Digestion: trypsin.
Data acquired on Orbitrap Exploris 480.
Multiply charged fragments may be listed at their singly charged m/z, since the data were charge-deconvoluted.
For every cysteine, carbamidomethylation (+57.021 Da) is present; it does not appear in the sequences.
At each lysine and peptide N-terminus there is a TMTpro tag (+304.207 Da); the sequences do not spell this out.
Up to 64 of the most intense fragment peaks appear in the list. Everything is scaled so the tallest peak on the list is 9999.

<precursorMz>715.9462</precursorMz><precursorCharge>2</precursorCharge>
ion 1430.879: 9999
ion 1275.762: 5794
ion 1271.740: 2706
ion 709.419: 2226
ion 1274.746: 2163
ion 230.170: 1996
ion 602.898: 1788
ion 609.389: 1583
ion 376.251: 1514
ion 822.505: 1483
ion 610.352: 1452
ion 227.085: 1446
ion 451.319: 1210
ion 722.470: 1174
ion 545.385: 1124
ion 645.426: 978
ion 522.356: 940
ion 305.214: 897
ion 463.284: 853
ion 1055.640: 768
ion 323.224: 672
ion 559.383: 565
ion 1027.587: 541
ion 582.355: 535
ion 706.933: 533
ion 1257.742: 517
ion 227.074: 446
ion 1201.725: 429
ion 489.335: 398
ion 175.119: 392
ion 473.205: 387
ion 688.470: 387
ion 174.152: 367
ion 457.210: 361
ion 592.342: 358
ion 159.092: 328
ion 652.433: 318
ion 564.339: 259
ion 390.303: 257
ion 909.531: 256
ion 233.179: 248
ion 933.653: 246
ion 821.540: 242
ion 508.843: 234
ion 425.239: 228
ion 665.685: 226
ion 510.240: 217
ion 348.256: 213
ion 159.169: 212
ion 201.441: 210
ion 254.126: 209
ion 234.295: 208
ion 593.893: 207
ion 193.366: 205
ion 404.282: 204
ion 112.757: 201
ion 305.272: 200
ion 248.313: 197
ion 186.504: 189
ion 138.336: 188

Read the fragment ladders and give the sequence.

Charge 2+ and m/z 715.9462 put the neutral mass of the precursor at 1429.878 Da.

y ladder from the C-terminus, baseline water + proton = 19.018:
y1 451.319: +432.301 = K(+304.21)
y2 522.356: +71.037 = A
y3 609.389: +87.033 = S
y4 722.470: +113.081 = L/I
y5 821.540: +99.070 = V
y7 1055.640: +234.100 = a gap (could be A + Y, or F + S, or H + P, in either order)
Gap from the last y ion to MH+: 375.25 = A with the terminal +304.21

b ions, from the N-terminus, starting at a proton (1.007):
b1 376.251: +375.244 = A with the terminal +304.21
b2 463.284: +87.033 = S
b3 610.352: +147.068 = F
b4 709.419: +99.067 = V
b5 822.505: +113.086 = L/I
b6 909.531: +87.026 = S
Step from the last b ion to MH+ less water: 503.34 = a gap (could be A + K(+304.21), in either order)

For the matched peptide, ASFVLSAK, the calculated mass is 1429.879 Da. The masses do not tell L from I, so that choice is not read from the ladders.

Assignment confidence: high, 99%
Fragment assignments: y1 +K 451.32, y2 +A 522.36, y3 +S 609.39, y4 +L 722.47, y5 +V 821.54, y7 +SF 1055.64, b1 +A 376.25, b2 +S 463.28, b3 +F 610.35, b4 +V 709.42, b5 +L 822.51, b6 +S 909.53, b3-H2O 592.34, a1 348.26, a3 582.36, precursor 1430.88, tag ion 305.21